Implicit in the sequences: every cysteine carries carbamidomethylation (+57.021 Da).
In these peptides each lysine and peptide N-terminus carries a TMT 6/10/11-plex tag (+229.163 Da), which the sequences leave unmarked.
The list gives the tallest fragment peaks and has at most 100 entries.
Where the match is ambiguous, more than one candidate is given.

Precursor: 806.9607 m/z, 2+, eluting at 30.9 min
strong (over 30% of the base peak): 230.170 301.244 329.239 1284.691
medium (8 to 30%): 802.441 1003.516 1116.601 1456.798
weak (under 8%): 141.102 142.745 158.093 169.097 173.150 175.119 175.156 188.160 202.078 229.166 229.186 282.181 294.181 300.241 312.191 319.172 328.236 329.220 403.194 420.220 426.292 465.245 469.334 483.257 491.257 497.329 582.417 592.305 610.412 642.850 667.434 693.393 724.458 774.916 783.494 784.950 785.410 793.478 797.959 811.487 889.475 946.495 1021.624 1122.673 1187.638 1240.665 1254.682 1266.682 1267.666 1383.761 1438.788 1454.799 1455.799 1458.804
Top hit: VPALGGSPLTATGSR (0.99)
Mods: only the fixed ones
Precursor mass error: -4.9 ppm
Protein match: Dihydrolipoyllysine-residue succinyltransferase component of 2-oxoglutarate dehydrogenase complex (odhB, A0AAD1DU83)
Protein positions: 165-179
Precursor neutral mass: 1611.907 Da
Order taken from the database: P8-L9, G13-S14
Peaks accounted for:
  1284.691 y14
  329.239 b1
  230.170 cleaved tag
  301.244 a1
  1003.516 y11
  1116.601 y12
  802.441 y8
  169.097 internal PA
  811.487 b7
  1187.638 y13
  1266.682 y14-H2O
  497.329 b3
  141.102 internal PA-CO
  175.119 y1
  610.412 b4
  946.495 y10
  642.850 y14++
  1267.666 y14-NH3
  797.959 precursor-H2O++
  582.417 a4
  483.257 internal PALGGS
  785.410 y8-NH3
  491.257 y5
  889.475 y9
  426.292 b2
  1021.624 b9
  724.458 b6
  294.181 internal PLT-H2O
  282.181 internal PAL
  420.220 y4
  403.194 y4-NH3
  469.334 a3
  783.494 a7
  1122.673 b10
  793.478 b7-H2O
  592.305 y6
  158.093 y1-NH3
  319.172 y3
  312.191 internal PLT
  667.434 b5

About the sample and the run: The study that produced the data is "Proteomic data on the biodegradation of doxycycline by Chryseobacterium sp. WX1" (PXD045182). Organism(s): Chryseobacterium sp. P567. Conditions of this sample: strain: WX1; material: cells; time: 24 h; medium: doxycycline degradation medium. Cleaved with trypsin. Fragmentation by HCD; spectra measured on Orbitrap Exploris 480.